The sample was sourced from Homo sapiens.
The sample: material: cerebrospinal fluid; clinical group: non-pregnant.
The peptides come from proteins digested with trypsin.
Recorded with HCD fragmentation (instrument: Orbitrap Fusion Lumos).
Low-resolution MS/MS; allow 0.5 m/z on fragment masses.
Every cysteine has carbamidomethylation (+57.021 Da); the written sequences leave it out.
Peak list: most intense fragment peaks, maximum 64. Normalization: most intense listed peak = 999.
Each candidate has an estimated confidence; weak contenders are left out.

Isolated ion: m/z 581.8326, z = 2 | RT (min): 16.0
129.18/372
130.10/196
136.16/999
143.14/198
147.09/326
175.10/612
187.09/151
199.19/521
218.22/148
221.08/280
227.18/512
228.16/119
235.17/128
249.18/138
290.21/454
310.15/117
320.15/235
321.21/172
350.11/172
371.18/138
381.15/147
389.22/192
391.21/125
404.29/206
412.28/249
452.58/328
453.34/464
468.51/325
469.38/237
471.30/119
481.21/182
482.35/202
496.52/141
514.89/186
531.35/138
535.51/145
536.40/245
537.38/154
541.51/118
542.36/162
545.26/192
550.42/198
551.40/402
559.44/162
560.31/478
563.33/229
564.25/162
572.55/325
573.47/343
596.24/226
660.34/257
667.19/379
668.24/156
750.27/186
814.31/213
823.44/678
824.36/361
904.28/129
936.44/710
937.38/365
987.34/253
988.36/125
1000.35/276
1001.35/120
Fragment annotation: y1 at 175.10, y2 at 290.21, y3 at 389.22, y5 at 667.19, y6 at 823.44, y6^2 at 412.28, y7 at 936.44, b2 at 227.18, y3-H2O at 371.18, a2 at 199.19, precursor-H2O^2 at 572.55, imm(Y) at 136.16, y5+i at 668.24, y6+i at 824.36, y7+i at 937.38
First choice: LIIRYDVDR
Assignment confidence: fairly confident
Other contenders: none close
Modified residues: none; Molecular formula: C52H87N15O15; Theoretical neutral mass: 1161.6506 Da; Precursor error: +0.0 ppm; Explained intensity: 39%